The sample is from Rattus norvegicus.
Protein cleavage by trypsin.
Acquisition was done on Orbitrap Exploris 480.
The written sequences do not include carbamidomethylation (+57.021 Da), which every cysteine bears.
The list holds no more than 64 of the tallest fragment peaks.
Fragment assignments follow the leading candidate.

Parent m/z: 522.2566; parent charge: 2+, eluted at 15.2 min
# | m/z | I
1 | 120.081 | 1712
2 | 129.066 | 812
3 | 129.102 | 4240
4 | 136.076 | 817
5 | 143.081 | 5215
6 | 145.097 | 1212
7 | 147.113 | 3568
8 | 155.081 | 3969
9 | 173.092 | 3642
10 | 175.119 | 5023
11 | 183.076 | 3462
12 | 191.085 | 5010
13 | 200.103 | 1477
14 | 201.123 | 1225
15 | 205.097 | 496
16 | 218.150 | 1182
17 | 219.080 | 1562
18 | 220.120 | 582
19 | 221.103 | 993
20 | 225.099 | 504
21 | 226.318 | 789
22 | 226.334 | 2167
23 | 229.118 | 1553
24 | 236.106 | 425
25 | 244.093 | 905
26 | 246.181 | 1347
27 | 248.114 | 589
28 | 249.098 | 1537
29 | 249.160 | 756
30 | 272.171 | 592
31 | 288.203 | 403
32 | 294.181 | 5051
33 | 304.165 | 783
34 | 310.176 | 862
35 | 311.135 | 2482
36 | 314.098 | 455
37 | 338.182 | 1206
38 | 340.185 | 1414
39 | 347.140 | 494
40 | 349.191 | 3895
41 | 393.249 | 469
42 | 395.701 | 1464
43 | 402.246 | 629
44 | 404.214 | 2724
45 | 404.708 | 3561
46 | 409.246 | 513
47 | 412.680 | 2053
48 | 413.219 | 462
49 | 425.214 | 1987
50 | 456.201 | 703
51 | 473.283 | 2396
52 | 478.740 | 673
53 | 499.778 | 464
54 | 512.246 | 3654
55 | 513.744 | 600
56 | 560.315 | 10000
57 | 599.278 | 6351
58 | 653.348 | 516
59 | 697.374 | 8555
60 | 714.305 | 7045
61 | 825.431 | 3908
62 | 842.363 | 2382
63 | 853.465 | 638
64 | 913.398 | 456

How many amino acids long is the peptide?
Length: 9 residues.

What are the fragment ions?
175.119 [y1], 288.203 [y2], 402.246 [y3], 473.283 [y4], 560.315 [y5], 697.374 [y6], 349.191 [y6(2+)], 825.431 [y7], 413.219 [y7(2+)], 478.740 [y8(2+)], 219.080 [b2], 347.140 [b3], 340.185 [y6-H2O(2+)], 404.214 [y7-H2O(2+)], 404.708 [y7-NH3(2+)], 191.085 [a2], 513.744 [parent-NH3(2+)]

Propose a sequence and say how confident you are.
SMQHSANLR
Confidence: 0.99
Likely interfering peptide: EAQDSSSYR/2 at m/z 521.73, with 338.182 [y2], 425.214 [y3], 512.246 [y4], 599.278 [y5], 714.305 [y6], 842.363 [y7], 913.398 [y8]